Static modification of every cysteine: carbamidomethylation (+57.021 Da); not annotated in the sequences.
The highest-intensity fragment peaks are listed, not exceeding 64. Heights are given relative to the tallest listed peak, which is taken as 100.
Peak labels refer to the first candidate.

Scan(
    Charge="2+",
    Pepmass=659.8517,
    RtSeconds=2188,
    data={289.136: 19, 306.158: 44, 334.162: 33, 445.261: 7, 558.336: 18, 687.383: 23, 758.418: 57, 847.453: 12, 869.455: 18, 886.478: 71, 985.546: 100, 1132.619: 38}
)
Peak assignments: 558.336 = y5 | 687.383 = y6 +E | 758.418 = y7 +A | 886.478 = y8 +Q | 985.546 = y9 +V | 1132.619 = y10 +F | 334.162 = b2 +WF | 869.455 = y8-NH3 | 306.158 = a2
Top candidate: WFVQAELVNGR
Conf.: very high
Modifications: none | Elemental formula: C61H91N17O16 | Calculated monoisotopic mass: 1317.6830 Da | Mass error: +4.5 ppm | Share of listed intensity explained: 91% | Bonds covered: 6 of 10 | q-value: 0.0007 | From protein: Chlorophyll a-b binding protein 4, chloroplastic (LHCA4, P27521) | Observed mass: 1317.689 Da

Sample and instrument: Species of origin: Arabidopsis thaliana. Conditions of this sample: strain: Col-0; time: 2.5 weeks growth; medium: soil, 16 hour photoperiod. Proteins were subjected to digestion with trypsin. The mass spectrometer used for acquisition was Q Exactive.